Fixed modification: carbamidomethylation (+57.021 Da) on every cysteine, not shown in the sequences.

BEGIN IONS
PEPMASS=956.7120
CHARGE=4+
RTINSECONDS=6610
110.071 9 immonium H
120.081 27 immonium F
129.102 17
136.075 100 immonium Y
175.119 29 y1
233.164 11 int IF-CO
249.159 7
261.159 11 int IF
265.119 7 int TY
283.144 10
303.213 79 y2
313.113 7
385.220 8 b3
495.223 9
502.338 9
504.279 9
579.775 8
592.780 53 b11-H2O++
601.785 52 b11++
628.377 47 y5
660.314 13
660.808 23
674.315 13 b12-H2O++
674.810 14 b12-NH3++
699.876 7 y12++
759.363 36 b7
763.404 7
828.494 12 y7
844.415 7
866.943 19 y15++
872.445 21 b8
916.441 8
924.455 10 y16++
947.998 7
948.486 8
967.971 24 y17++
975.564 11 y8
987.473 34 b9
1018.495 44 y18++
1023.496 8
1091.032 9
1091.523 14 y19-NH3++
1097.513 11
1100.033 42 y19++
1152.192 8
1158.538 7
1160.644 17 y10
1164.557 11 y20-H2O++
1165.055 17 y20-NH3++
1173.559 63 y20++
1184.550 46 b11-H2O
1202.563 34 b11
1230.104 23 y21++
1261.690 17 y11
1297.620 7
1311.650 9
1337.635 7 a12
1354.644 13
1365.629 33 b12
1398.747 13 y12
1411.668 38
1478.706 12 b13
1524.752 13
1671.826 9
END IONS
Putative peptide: RLDSTGELDNTYIFYTSDNGYHTGQFSLPIDKR (99%)
PTMs: none | Theoretical neutral mass: 3822.8125 Da | Explained intensity: 79% | Bonds covered: 20 of 32 | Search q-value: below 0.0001 | From protein: N-acetylglucosamine-6-sulfatase (Gns, Q8BFR4) | Neutral mass: 3822.819 Da
Likely interfering peptide: KLFIGGLSFETTDESLR, charge 2, m/z 957.01; its peaks: b4 502.338, y4 504.279, y9 1097.513, y11 1297.620, y12 1354.644, y13 1411.668, y14 1524.752, y15 1671.826

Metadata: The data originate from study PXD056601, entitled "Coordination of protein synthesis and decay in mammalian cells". Taxonomy: Mus musculus. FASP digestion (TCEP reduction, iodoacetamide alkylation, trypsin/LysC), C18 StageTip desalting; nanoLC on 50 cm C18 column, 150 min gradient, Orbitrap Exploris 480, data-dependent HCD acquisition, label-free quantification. Enzyme used for proteolysis: trypsin. Spectra from Orbitrap Exploris 480, fragmentation method HCD.